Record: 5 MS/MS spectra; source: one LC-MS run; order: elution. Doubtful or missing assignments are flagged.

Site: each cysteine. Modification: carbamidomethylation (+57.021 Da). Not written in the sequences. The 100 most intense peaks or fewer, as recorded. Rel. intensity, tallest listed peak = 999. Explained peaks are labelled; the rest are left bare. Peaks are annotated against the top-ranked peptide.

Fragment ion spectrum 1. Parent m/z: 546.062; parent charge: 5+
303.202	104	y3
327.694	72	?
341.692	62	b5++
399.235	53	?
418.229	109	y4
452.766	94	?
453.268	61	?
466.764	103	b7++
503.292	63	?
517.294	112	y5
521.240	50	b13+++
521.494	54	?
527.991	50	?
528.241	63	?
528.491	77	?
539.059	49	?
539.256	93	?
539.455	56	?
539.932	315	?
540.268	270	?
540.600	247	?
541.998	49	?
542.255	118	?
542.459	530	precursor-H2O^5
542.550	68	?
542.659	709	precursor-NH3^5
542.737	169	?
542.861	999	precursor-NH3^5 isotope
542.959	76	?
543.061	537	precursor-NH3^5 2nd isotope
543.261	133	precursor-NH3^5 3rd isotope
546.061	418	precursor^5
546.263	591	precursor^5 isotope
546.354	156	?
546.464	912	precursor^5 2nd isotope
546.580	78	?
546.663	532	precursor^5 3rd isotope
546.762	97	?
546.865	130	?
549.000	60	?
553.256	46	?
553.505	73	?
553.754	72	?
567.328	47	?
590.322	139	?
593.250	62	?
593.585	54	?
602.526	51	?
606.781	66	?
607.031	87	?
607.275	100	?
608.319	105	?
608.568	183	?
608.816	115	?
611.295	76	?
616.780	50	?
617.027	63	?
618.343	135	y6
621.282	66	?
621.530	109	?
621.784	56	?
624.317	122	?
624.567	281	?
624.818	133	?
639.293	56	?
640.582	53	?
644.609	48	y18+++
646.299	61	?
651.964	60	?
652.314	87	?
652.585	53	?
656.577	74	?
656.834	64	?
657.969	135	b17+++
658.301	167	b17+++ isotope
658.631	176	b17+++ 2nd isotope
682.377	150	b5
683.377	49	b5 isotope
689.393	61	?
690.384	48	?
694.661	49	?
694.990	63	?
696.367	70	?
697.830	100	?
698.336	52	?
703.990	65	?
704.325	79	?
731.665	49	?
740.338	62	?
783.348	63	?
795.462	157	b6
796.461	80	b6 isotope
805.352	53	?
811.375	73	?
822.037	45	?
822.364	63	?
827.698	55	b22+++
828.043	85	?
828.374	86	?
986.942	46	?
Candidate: LRQFHLHWGSSD(-18.01)DHGSEHTVDGVK, less likely, 25%; else LRQFHLHWGSSDD(-18.01)HGSEHTVDGVK, less likely, 25%; else LRQFHLHWGSS(-18.01)DDHGSEHTVDGVK, less likely, 15%; else LRQFHLHWGS(-18.01)SDDHGSEHTVDGVK, less likely, 15%
The doubt is over which residue is modified.

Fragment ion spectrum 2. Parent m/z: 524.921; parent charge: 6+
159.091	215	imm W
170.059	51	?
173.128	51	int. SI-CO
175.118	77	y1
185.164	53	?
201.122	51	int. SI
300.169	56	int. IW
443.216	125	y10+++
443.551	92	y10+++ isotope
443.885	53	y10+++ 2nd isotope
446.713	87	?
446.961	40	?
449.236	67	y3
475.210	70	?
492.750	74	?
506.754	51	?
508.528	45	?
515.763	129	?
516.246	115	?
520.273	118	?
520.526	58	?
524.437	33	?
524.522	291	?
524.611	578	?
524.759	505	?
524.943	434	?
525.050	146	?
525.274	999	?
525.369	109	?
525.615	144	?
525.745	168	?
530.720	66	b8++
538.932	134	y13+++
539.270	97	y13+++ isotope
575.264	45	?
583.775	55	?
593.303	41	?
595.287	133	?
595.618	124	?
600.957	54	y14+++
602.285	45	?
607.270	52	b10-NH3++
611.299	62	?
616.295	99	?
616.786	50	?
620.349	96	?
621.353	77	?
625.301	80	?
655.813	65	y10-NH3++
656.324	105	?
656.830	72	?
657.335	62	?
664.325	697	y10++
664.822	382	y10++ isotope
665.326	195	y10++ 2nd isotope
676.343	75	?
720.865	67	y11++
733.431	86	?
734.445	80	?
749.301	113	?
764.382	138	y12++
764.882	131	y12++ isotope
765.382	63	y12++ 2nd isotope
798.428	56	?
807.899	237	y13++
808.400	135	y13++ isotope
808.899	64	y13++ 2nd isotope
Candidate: YKENYM(+15.99)SQLGIWSSIPDRPEHFHHR at M+1, highly likely, 85%
PTMs: oxidation on M6; Elemental formula: C141H203N41O40S; Theoretical neutral mass: 3142.4832 Da; Protein: Nebulin (Neb, A0A571BF58); Stretches of unproven order: Y1-Q8, L9-I11, P16-F22

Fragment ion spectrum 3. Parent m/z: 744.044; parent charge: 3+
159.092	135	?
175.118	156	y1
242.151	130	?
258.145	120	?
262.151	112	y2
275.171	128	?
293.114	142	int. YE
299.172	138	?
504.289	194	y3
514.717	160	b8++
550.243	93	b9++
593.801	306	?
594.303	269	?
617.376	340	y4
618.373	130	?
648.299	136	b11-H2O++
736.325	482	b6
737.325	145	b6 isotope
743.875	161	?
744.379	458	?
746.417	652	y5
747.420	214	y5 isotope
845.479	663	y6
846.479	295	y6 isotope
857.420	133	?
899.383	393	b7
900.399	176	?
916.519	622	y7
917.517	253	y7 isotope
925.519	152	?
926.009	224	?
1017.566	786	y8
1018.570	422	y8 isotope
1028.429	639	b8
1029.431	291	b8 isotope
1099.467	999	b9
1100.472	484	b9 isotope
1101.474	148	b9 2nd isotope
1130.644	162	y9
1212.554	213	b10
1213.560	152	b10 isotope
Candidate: RTEEGYYEAITAVELK(+114.04)SR at M+1, almost certain, 99%
PTMs: a diglycine remnant of ubiquitin on K16; Elemental formula: C96H153N27O34; Theoretical neutral mass: 2228.1073 Da; Protein: Titin (Ttn, A2ASS6); Stretches of unproven order: R1-Y6

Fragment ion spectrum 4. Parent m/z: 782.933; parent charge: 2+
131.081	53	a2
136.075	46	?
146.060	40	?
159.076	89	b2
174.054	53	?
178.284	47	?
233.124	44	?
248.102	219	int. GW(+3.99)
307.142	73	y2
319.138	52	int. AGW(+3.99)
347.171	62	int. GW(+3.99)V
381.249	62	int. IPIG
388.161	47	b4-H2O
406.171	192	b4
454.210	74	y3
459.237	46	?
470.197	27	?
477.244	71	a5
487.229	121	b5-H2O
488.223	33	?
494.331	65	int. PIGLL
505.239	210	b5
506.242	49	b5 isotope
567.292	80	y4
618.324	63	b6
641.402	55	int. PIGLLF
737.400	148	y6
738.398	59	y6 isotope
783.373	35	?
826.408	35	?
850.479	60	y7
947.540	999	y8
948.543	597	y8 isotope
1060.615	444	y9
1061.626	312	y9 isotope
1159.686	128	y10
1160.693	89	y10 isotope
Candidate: SAGW(+3.99)VIPIGLLFCK, highly likely, 85%
PTMs: oxidation to kynurenine on W4; Elemental formula: C74H117N17O18S; Theoretical neutral mass: 1563.8483 Da; Stretches of unproven order: S1-A2, G3-W4, G9-L10, C13-K14

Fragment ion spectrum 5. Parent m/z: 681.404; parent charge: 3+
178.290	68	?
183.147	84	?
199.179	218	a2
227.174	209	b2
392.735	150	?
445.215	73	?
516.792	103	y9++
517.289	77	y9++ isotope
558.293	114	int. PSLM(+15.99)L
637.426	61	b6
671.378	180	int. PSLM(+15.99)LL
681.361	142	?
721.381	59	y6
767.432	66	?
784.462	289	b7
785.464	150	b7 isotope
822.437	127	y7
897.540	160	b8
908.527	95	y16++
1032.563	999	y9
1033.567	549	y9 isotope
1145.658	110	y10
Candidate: IILPSLM(+15.99)LLPLTW(+3.99)LSSPK, less likely, 35%

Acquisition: Derived from Mus musculus. The study asks whether the muscle-specific E3 ubiquitin ligase MuRF1 is required for muscle wasting caused by pancreatic cancer. Wild-type and MuRF1 knockout mice received orthotopic KPC pancreatic tumor cells or saline (sham), and tibialis anterior muscles were collected over tumor progression. This dataset covers the ubiquitinome, measured on pooled muscle samples per group. Sample conditions: material: tibialis anterior muscle (pooled); extract: diGly (K-ε-GG) ubiquitin remnant peptide enrichment. Digestion: trypsin. Fragmentation was carried out by HCD, with Orbitrap Fusion Lumos as the instrument.